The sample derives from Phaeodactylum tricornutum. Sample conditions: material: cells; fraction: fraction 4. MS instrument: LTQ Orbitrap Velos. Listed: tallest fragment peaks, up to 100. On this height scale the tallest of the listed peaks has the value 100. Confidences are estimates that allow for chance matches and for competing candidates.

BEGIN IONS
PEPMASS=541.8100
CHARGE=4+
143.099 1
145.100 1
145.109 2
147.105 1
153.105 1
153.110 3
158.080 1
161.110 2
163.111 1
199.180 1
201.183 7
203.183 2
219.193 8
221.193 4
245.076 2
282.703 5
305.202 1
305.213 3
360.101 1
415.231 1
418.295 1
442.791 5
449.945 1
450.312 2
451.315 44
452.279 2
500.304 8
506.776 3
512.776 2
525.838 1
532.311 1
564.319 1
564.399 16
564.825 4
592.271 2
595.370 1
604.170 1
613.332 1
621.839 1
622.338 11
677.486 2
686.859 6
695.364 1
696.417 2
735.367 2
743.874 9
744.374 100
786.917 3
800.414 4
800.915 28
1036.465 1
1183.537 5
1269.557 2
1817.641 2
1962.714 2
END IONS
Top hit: (itraq8)-FK(itraq8)DEDEDLIK(itraq8) (prob. 0.99)
Formula: C76[13C]21H158N21[15N]3O30 | Calculated mass: 2163.2191 Da | Precursor neutral mass: 2163.211 Da
Peak annotations: int. DE at 245.08; y2 2+ at 282.70; intact tag at 305.21; int. DED at 360.10; b2 2+ at 442.79; y1 at 451.32; b1 at 452.28; b3 2+ at 500.30; y2 at 564.40; b4 2+ at 564.83; b5-H2O 2+ at 613.33; b5 2+ at 622.34; y3 at 677.49; b6 2+ at 686.86; b7-H2O 2+ at 735.37; b7 2+ at 744.37; b8 2+ at 800.92